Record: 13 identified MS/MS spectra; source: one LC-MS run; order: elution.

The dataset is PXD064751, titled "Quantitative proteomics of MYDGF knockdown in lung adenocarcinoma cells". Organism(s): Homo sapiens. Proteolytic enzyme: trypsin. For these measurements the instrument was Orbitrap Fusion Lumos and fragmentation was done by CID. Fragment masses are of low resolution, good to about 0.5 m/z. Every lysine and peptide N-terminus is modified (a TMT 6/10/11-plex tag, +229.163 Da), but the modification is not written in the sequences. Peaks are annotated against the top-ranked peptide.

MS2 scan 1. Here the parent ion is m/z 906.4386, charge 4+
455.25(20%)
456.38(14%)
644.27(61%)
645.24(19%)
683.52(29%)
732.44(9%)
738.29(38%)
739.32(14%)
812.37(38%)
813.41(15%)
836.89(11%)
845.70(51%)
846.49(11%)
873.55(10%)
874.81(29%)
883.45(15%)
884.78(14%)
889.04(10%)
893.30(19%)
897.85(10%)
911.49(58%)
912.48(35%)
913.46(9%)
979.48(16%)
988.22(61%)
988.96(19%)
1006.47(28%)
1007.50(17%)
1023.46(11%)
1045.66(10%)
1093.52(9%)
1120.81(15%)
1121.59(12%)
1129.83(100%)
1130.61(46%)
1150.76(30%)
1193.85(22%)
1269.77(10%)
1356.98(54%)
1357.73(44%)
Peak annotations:
mz,ion
455.25,b(3)-NH3 or y(8) 2+
644.27,b(5)
645.24,b(5) 13C
683.52,b(12) 2+
732.44,y(13) 2+
812.37,b(7)
813.41,b(7) 13C
845.70,y(15) 2+
873.55,b(16) 2+
883.45,a(8)
893.30,b(8)-H2O
911.49,b(8)
912.48,b(8) 13C
988.22,y(18) 2+
1006.47,y(9)
1007.50,y(9) 13C
1045.66,y(19) 2+
1093.52,y(10)
1129.83,y(21) 2+
1193.85,y(22) 2+
1356.98,y(25) 2+
1357.73,b(25) 2+
Potential peptides: {"GGQGDPAVPTQQPADPSTPEQQNSPSGSEQFVR": "strong, 90%"}
Bonds covered: 13 of 32 | Organism: Homo sapiens | Residues the ladder does not order: G1-D5, P6-A7, P9-Q11, P13-A14, S17-T18, P19-E20, Q21-N23, S26-R33

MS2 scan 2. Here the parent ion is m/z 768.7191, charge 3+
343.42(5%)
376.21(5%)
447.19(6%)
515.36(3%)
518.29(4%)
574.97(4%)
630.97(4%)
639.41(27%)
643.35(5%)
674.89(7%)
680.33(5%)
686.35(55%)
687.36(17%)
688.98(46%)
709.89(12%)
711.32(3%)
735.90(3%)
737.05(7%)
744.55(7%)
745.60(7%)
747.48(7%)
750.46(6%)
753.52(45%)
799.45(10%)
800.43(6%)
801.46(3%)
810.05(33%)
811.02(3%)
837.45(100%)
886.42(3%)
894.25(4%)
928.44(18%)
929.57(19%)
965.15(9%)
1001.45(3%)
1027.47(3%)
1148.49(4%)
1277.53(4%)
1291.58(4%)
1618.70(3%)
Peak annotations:
mz,ion
376.21,y(3)
447.19,y(4)
515.36,b(3)
518.29,y(5)
639.41,b(9) 2+
643.35,b(4)
686.35,y(7)
687.36,y(7) 13C
688.98,b(10) 2+
709.89,y(13) 2+
753.52,b(11) 2+
799.45,y(8)
800.43,y(8) 13C
810.05,b(12) 2+
928.44,y(9)
929.57,b(15) 2+
965.15,b(16) 2+
1001.45,b(7)
1027.47,y(10)
1148.49,b(8)
1277.53,b(9)
1618.70,b(12)
Potential peptides: {"ITAQENDM[+15.9949]EVELPAAANSR": "very strong, 99%"}
Bonds covered: 12 of 18 | Organism: Homo sapiens | Residues the ladder does not order: I1-A3, E5-N6, P13-A14, N17-R19

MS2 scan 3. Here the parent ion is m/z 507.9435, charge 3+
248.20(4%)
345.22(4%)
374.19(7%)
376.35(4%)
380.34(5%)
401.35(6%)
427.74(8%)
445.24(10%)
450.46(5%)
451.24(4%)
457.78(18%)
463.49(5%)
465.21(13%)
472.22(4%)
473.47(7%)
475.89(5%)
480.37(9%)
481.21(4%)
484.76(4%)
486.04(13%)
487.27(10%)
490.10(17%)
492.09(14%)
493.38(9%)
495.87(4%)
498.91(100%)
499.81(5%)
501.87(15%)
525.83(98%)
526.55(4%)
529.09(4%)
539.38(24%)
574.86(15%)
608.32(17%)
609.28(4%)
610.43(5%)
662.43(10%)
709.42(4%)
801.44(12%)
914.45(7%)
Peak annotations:
mz,ion
374.19,y(3)
401.35,b(5) 2+
445.24,y(4)
457.78,b(6) 2+
472.22,b(2)
501.87,precursor-H2O 3+
525.83,y(9) 2+
539.38,b(7) 2+
574.86,b(8) 2+
608.32,y(5)
609.28,y(5) 13C
610.43,b(9) 2+
801.44,b(5)
914.45,b(6)
Potential peptides: {"LEEEALYAAQR": "very strong, 99%"}
Bonds covered: 6 of 10 | Organism: Homo sapiens | Residues the ladder does not order: L1-E2, E3-A5, Q10-R11

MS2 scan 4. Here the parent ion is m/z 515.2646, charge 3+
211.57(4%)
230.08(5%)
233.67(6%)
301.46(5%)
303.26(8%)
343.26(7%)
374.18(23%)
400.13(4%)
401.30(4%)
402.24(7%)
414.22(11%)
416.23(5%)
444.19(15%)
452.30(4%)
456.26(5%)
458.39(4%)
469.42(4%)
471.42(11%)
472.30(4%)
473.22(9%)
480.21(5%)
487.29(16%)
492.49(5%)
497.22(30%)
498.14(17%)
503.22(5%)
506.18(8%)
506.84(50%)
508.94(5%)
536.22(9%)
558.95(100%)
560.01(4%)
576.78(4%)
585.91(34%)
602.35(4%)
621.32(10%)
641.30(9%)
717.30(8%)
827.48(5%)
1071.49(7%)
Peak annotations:
mz,ion
303.26,y(2)
374.18,y(3)
414.22,b(4) 2+
452.30,y(7) 2+
456.26,y(4)-NH3
473.22,y(4)
503.22,y(8) 2+
536.22,b(6) 2+
585.91,b(7) 2+
602.35,y(5)
621.32,b(8) 2+
641.30,b(3)
717.30,y(6)
827.48,b(4)
1071.49,b(6)
Potential peptides: {"YFTWDEVAQR": "very strong, 99%"}
Bonds covered: 7 of 9 | Organism: Homo sapiens | Residues the ladder does not order: Y1-F2, Q9-R10

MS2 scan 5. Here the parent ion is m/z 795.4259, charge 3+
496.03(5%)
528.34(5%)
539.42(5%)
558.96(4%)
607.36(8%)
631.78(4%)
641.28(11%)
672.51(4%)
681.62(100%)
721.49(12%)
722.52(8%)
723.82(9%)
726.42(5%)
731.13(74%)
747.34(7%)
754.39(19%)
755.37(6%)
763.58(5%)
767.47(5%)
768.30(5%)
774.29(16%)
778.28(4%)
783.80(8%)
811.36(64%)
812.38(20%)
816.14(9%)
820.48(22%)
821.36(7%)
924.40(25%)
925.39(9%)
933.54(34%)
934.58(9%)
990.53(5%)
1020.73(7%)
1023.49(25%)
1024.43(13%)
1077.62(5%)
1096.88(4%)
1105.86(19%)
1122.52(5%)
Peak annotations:
mz,ion
607.36,y(5)
631.78,b(10) 2+
672.51,b(11)-H2O 2+
681.62,b(11) 2+
721.49,b(4)
726.42,y(14) 2+
731.13,b(12) 2+
754.39,y(6)
755.37,y(6) 13C
811.36,y(7)
812.38,y(7) 13C
816.14,b(14) 2+
820.48,b(5)
821.36,b(5) 13C
924.40,y(8)
925.39,y(8) 13C
933.54,b(6)
934.58,b(6) 13C
990.53,b(7)
1020.73,b(17) 2+
1023.49,y(9)
1024.43,y(9) 13C
1077.62,b(8)
1105.86,b(19) 2+
1122.52,y(10)
Potential peptides: {"TYNIVLGSGQVVLGM[+15.9949]DM[+15.9949]GLR": "very strong, 99%"}
Bonds covered: 13 of 19 | Organism: Homo sapiens | Residues the ladder does not order: T1-I4, G9-Q10, D16-M17, G18-L19

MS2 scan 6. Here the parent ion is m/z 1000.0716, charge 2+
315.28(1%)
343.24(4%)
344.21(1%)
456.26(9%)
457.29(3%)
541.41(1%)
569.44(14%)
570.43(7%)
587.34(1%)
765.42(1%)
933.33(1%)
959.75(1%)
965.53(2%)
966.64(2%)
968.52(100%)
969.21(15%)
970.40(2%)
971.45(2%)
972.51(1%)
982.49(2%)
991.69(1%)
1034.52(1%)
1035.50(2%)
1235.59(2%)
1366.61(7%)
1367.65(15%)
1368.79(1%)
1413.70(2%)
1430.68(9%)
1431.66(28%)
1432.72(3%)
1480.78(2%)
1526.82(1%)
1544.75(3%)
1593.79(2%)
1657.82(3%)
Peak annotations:
mz,ion
315.28,a(1)
343.24,b(1)
456.26,b(2) or y(3)-H2O
541.41,a(3)
569.44,b(3)
570.43,b(3) 13C
587.34,y(4)
1430.68,y(12)
Potential peptides: {"LLIPVAEGM[+15.9949]NEIWLR": "strong, 90%"}
Bonds covered: 3 of 14 | Organism: Homo sapiens | Residues the ladder does not order: P4-E11, I12-R15

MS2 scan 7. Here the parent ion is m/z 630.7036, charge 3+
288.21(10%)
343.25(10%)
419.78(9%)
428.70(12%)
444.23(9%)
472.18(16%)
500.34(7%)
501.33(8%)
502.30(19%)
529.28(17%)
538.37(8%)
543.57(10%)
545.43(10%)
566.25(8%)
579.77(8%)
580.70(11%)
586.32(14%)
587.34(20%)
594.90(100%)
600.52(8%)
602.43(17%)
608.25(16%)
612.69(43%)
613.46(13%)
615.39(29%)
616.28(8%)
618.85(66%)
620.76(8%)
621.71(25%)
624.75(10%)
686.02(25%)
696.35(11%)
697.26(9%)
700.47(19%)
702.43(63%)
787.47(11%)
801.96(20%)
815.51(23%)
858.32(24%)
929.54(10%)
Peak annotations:
mz,ion
288.21,y(2)
343.25,b(1)
502.30,y(4)
529.28,b(8)-H2O 2+
538.37,b(8) 2+
587.34,b(3)
594.90,b(9) 2+
615.39,y(5)
616.28,y(5) 13C
624.75,precursor-H2O 3+
686.02,b(11)-H2O 2+
700.47,b(4)
702.43,y(6)
787.47,b(5)
801.96,b(13) 2+
815.51,y(7)
929.54,y(8)
Potential peptides: {"LPFLSSSNLSLDVLR": "very strong, 99%"}
Bonds covered: 10 of 14 | Organism: Homo sapiens | Residues the ladder does not order: P2-F3, D12-V13, L14-R15

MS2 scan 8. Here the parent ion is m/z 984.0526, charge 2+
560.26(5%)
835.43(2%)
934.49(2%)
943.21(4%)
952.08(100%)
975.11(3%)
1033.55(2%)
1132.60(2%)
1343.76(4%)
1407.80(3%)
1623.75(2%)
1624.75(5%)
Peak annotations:
mz,ion
560.26,b(3)
975.11,precursor-H2O 2+
1407.80,y(12)
Potential peptides: {"TNDQM[+15.9949]VVVYLASLIR": "strong, 90%"}
Bonds covered: 1 of 14 | Organism: Homo sapiens | Residues the ladder does not order: T1-D3, Q4-R15

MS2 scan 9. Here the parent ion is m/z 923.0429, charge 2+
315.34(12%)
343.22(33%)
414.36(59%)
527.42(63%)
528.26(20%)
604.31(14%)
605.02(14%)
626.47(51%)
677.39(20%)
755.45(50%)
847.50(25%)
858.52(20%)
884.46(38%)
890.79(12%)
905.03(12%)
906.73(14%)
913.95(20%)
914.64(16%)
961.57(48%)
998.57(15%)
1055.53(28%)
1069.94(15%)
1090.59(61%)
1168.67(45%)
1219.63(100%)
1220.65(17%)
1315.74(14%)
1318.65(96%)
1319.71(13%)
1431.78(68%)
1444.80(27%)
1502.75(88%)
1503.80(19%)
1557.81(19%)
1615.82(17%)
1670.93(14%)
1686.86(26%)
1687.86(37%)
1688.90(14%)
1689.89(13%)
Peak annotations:
mz,ion
315.34,a(1)
343.22,b(1)
414.36,b(2)
527.42,b(3)
528.26,b(3) 13C
626.47,b(4)
677.39,y(5)
755.45,b(5)
847.50,y(7)
884.46,b(6)
913.95,precursor-H2O 2+
961.57,y(8)
998.57,b(7)
1055.53,b(8)
1090.59,y(9)
1168.67,b(9)
1219.63,y(10)
1220.65,y(10) 13C
1315.74,b(10)
1318.65,y(11)
1319.71,y(11) 13C
1431.78,y(12)
1444.80,b(11)
1502.75,y(13)
1503.80,y(13) 13C
1557.81,b(12)
1670.93,b(13)
Potential peptides: {"LALVEENGIFELLR": "very strong, 99%"}
Bonds covered: 13 of 13 | Organism: Homo sapiens | Residues the ladder does not order: none

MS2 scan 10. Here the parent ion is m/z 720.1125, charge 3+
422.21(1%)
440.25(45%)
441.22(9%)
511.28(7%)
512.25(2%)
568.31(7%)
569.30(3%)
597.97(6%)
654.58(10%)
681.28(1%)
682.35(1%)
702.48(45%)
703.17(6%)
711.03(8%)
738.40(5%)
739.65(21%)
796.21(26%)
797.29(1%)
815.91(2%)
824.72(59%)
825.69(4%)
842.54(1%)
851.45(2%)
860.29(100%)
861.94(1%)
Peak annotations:
mz,ion
440.25,y(4)
441.22,y(4) 13C
511.28,y(5)
512.25,y(5) 13C
568.31,y(6)
569.30,y(6) 13C
597.97,b(10) 2+
654.58,b(11) 2+
711.03,b(12) 2+
738.40,y(8)
739.65,b(13) 2+
796.21,b(14) 2+
824.72,b(15) 2+
842.54,b(6)
851.45,y(9)
860.29,b(16) 2+
Potential peptides: {"LVALSEPALALLGLGAPPAR": "strong, 90%"}
Bonds covered: 8 of 19 | Organism: Homo sapiens | Residues the ladder does not order: L1-E6, P7-A10, P17-R20

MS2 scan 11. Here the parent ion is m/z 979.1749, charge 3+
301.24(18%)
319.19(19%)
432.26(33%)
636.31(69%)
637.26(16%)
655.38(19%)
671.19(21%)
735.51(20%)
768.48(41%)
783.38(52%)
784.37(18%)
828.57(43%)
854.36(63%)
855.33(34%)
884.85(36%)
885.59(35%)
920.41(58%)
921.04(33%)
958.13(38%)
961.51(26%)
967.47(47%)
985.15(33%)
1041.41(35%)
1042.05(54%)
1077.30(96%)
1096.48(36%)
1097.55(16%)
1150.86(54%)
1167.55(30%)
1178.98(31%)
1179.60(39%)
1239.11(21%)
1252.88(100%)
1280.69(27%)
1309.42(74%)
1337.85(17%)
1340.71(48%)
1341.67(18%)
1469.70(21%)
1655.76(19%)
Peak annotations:
mz,ion
301.24,b(1)
319.19,y(3)
432.26,y(4)
636.31,y(6)
637.26,y(6) 13C
655.38,b(5)
671.19,b(11) 2+
735.51,b(12) 2+
768.48,b(6)
783.38,y(7)
784.37,y(7) 13C
828.57,b(14) 2+
854.36,y(8)
855.33,y(8) 13C
884.85,b(15) 2+
920.41,b(16) 2+
967.47,y(9)
985.15,b(17) 2+
1041.41,b(18) 2+ or y(19) 2+
1077.30,b(19) 2+
1096.48,y(10)
1097.55,y(10) 13C
1150.86,b(20) 2+
1167.55,y(11)
1178.98,b(21) 2+
1252.88,b(22) 2+
1280.69,y(12)
1309.42,b(23) 2+
1337.85,b(24) 2+
1340.71,b(11)
1341.67,b(11) 13C
1469.70,b(12)
1655.76,b(14)
Potential peptides: {"APGTVLSQEEVEGELAELAM[+15.9949]GFLGSR": "very strong, 99%"}
Bonds covered: 16 of 25 | Organism: Homo sapiens | Residues the ladder does not order: P2-V5, S7-V11, G13-E14, S25-R26

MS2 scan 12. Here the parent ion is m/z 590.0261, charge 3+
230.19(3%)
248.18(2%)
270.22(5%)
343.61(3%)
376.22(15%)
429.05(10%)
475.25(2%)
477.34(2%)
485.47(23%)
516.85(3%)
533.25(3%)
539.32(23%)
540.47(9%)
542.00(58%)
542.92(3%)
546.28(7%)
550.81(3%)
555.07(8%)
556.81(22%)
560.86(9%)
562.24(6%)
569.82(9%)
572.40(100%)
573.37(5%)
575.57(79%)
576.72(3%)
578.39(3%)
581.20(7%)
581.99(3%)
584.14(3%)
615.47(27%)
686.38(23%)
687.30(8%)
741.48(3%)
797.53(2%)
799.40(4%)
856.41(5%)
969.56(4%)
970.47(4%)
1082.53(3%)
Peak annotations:
mz,ion
270.22,y(5) 2+
343.61,y(6) 2+
485.47,b(7) 2+
539.32,y(5)
540.47,y(5) 13C
542.00,b(8) 2+
615.47,b(9) 2+
686.38,y(6)
687.30,y(6) 13C
797.53,b(13) 2+
799.40,y(7)
856.41,b(6)
969.56,b(7)
1082.53,b(8)
Potential peptides: {"LGEVVELLFPPVAR": "strong, 90%"}
Bonds covered: 5 of 13 | Organism: Homo sapiens | Residues the ladder does not order: L1-E6, P10-A13

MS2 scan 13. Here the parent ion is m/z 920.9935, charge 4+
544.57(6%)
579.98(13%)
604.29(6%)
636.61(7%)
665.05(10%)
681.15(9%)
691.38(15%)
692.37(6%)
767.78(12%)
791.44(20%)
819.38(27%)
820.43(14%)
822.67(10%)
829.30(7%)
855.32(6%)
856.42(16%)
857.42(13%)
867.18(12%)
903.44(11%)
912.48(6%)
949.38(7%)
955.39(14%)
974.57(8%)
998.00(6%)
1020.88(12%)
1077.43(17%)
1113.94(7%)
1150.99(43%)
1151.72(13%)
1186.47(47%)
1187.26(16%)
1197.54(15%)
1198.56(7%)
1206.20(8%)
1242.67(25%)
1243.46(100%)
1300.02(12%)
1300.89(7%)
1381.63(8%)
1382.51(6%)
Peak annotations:
mz,ion
579.98,b(10) 2+
604.29,y(5)
665.05,b(12) 2+
691.38,y(6)
692.37,y(6) 13C
819.38,y(8)
820.43,y(8) 13C
867.18,b(16) 2+
974.57,b(8)
1020.88,b(19) 2+
1077.43,b(20) 2+
1150.99,b(21) 2+
1186.47,b(22) 2+
1197.54,y(11)
1198.56,y(11) 13C
1242.67,b(23) 2+
1300.02,b(24) 2+
1381.63,y(13)
1382.51,y(13) 13C
Potential peptides: {"TDVTGSIALAIGFSVAIGHLFAINYTGASM[+15.9949]NPAR": "strong, 90%"}
Bonds covered: 13 of 33 | Organism: Homo sapiens | Residues the ladder does not order: T1-A8, L9-A10, I11-G12, F13-A16, I17-H19, Y25-T26, G27-A28, M30-R34